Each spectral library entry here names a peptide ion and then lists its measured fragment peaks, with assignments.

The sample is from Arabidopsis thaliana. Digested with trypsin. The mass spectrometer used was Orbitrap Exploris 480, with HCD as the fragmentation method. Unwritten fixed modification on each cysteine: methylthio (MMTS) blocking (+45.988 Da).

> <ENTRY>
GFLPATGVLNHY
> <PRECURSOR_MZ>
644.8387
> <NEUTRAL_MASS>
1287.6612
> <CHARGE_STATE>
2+
m/z | Intensity | ion
120.081 | 13 | immonium F
129.103 | 3 | 
136.076 | 5 | immonium Y
141.103 | 34 | int(PA-CO)
169.098 | 34 | int(PA)
173.129 | 3 | 
177.103 | 70 | a2
183.150 | 3 | int(LP-CO)
205.098 | 66 | b2
211.145 | 4 | int(LP)
227.292 | 5 | 
252.110 | 6 | int(NH)
252.135 | 3 | int(PAT-H2O)
258.145 | 4 | int(TGV)
270.146 | 12 | int(PAT)
273.161 | 5 | 
301.130 | 2 | y2-H2O
318.182 | 10 | b3
319.141 | 25 | y2
327.167 | 7 | int(PATG)
365.194 | 4 | int(LNH)
395.715 | 8 | 
398.240 | 6 | 
399.130 | 2 | 
404.720 | 5 | 
416.156 | 5 | y3-NH3
426.236 | 11 | int(PATGV)
428.721 | 4 | y8-H2O(2+)
433.184 | 19 | y3
468.734 | 5 | 
477.247 | 27 | y9-H2O(2+)
478.241 | 3 | 
486.252 | 48 | y9(2+)
493.285 | 2 | 
511.325 | 3 | 
521.282 | 2 | 
529.241 | 5 | y4-NH3
539.322 | 7 | int(PATGVL)
542.796 | 3 | y10(2+)
546.268 | 20 | y4
594.339 | 2 | 
622.332 | 7 | 
635.352 | 3 | 
636.337 | 6 | 
653.362 | 10 | 
685.331 | 5 | y6-NH3
693.368 | 4 | 
702.358 | 24 | y6
762.428 | 7 | 
772.409 | 3 | 
773.396 | 4 | 
785.397 | 4 | y7-H2O
786.380 | 9 | y7-NH3
790.423 | 18 | 
803.406 | 52 | y7
808.431 | 3 | 
856.433 | 5 | y8-H2O
857.420 | 6 | y8-NH3
874.443 | 35 | y8
936.462 | 3 | 
953.487 | 10 | y9-H2O
954.471 | 18 | y9-NH3
971.497 | 100 | y9
1084.580 | 3 | y10
$$$$
Reliability: 99%

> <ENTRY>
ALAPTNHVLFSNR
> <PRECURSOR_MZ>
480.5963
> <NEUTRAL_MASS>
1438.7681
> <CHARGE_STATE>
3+
m/z | Intensity | ion
120.081 | 18 | immonium F
129.066 | 5 | 
129.103 | 20 | 
130.066 | 7 | 
130.087 | 7 | 
136.076 | 12 | 
141.103 | 9 | 
147.113 | 12 | 
157.134 | 100 | a2
159.092 | 16 | 
171.113 | 6 | 
173.129 | 9 | 
175.054 | 5 | 
175.120 | 17 | y1
185.129 | 64 | b2
197.129 | 26 | 
201.124 | 7 | 
215.140 | 64 | 
221.079 | 8 | 
223.058 | 8 | 
225.124 | 9 | 
227.302 | 7 | 
243.135 | 25 | 
246.157 | 7 | 
256.166 | 6 | b3
347.205 | 20 | 
350.212 | 6 | 
363.200 | 7 | 
376.196 | 11 | y3
395.545 | 9 | y10(3+)
422.215 | 8 | 
436.742 | 9 | y7(2+)
450.211 | 12 | int(PTNH)
475.290 | 5 | 
476.284 | 13 | 
493.765 | 9 | y8(2+)
523.264 | 25 | y4
533.285 | 7 | 
535.778 | 6 | y9-NH3(2+)
544.286 | 11 | y9(2+)
546.710 | 6 | 
549.280 | 12 | int(PTNHV)
584.305 | 10 | y10-NH3(2+)
588.377 | 6 | 
589.372 | 13 | 
590.307 | 33 | 
592.814 | 46 | y10(2+)
619.325 | 7 | y5-NH3
619.821 | 9 | y11-NH3(2+)
628.334 | 22 | y11(2+)
636.349 | 56 | y5
663.354 | 6 | 
701.341 | 10 | 
717.423 | 39 | 
719.349 | 45 | 
735.417 | 35 | y6
760.460 | 12 | 
828.454 | 5 | 
846.463 | 25 | 
847.484 | 20 | 
872.476 | 18 | y7
986.519 | 10 | y8
1021.381 | 5 | 
1087.573 | 10 | y9
$$$$
Reliability: 99%